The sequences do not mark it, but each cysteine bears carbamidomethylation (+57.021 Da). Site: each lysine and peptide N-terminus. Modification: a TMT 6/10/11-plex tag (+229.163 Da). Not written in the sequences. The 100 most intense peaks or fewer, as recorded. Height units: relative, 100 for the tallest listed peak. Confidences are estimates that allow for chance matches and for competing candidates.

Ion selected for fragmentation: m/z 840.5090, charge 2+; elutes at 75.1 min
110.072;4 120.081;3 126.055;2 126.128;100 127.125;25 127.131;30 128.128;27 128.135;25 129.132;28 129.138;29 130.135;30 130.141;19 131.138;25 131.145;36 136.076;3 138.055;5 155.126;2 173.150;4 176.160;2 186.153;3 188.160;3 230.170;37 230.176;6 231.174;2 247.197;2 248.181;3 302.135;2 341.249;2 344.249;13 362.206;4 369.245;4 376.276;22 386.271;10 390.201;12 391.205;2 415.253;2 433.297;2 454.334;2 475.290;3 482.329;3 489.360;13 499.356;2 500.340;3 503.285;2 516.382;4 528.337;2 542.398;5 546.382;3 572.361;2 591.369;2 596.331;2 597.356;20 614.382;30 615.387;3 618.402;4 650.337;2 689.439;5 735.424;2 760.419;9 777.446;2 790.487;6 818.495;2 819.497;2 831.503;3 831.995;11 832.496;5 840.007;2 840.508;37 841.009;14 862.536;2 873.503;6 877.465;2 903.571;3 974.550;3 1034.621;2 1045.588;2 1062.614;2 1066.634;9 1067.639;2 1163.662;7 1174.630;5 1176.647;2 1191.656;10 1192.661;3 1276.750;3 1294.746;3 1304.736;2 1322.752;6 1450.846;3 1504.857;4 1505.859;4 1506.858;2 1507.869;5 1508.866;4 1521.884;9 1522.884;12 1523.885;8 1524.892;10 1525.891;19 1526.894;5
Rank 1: RLDYITAEIK - secure, 99%
Mods: only the fixed ones | Elemental formula: C71[13C]8H132N16[15N]2O21 | Monoisotopic mass: 1679.0024 Da | Precursor error: +0.7 ppm | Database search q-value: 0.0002 | From protein: Prefoldin subunit 6 (PFDN6, O15212) | Position in protein: 79-88 | Taxon: Homo sapiens | Observed mass: 1679.003 Da | Residues the ladder does not order: none
Annotation:
reporter	126.128
reporter	127.125
reporter	127.131
reporter	128.128
reporter	128.135
reporter	129.132
reporter	129.138
reporter	130.135
reporter	130.141
reporter	131.138
reporter	131.145
Y immonium	136.076
cleaved tag	230.170
cleaved tag isotope	231.174
int(TAE)	302.135
y1	376.276
b1	386.271
b2-NH3	482.329
y2	489.360
b2	499.356
b8(2+)	596.331
b3-NH3	597.356
b3	614.382
b3 isotope	615.387
y3	618.402
y4	689.439
b4-NH3	760.419
b4	777.446
y5	790.487
precursor-H2O(2+)	831.503
precursor-NH3(2+)	831.995
precursor-NH3(2+) isotope	832.496
precursor(2+)	840.508
precursor(2+) isotope	841.009
b5-NH3	873.503
y6	903.571
b6-NH3	974.550
a7	1034.621
b7-NH3	1045.588
b7	1062.614
y7	1066.634
y7 isotope	1067.639
a8	1163.662
b8-NH3	1174.630
b8	1191.656
b8 isotope	1192.661
a9	1276.750
y9	1294.746
b9	1304.736

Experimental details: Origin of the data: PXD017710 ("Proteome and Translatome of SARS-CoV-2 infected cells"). The sample originates from Homo sapiens. Sample conditions: run type: fraction series; material: cells; fraction: 5. Enzymatic digestion was performed using trypsin. Tandem mass spectra were obtained on Q Exactive HF by means of HCD fragmentation.